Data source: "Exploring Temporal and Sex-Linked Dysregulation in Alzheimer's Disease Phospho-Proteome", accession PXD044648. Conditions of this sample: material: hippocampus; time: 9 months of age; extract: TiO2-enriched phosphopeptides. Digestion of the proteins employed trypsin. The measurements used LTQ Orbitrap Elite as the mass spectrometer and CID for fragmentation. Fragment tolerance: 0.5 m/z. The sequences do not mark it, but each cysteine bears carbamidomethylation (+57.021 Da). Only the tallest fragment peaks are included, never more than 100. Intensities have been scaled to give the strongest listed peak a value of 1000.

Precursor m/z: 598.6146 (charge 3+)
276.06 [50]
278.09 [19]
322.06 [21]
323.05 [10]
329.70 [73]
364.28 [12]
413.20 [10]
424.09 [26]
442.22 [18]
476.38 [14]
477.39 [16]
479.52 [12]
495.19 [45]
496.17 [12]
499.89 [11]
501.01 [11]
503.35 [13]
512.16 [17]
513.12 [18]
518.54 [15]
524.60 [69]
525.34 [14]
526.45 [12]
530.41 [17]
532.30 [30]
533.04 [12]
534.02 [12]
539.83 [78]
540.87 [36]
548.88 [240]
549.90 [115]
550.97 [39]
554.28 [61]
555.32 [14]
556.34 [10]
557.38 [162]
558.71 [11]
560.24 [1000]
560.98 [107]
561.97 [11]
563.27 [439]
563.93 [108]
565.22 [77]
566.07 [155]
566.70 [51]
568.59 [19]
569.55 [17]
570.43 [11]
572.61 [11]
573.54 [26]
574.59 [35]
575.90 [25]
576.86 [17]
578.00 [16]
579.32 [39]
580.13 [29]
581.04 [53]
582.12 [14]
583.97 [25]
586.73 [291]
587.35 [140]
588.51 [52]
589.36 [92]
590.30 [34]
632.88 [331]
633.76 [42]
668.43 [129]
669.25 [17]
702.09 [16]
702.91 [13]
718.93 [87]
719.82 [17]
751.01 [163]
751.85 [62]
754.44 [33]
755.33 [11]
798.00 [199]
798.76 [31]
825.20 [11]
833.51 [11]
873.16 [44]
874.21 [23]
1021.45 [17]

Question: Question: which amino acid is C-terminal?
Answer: R (arginine).

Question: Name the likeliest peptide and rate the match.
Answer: QASATAPGRES[+79.9663]PRETR
How sure: 98%

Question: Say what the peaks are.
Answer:
276.06 y2
329.70 y5(2+)
566.07 precursor-H3PO4(3+)
583.97 y10-H3PO4(2+)
632.88 y10(2+)
668.43 y11(2+)
718.93 y12(2+)
751.01 b14-H2O(2+)
754.44 y13(2+)
798.00 y14(2+)

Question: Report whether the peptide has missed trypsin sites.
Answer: 2, located after R9 and R13.

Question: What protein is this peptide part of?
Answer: Protein bassoon (Bsn, O88737), residues 95 to 110.

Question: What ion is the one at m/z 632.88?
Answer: The identity of the m/z 632.88 peak is y10(2+): the last 10 residues (PGRESPRETR), charge 2+.

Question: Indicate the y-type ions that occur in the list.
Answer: y2, y5, y10, y11, y12, y13 and y14.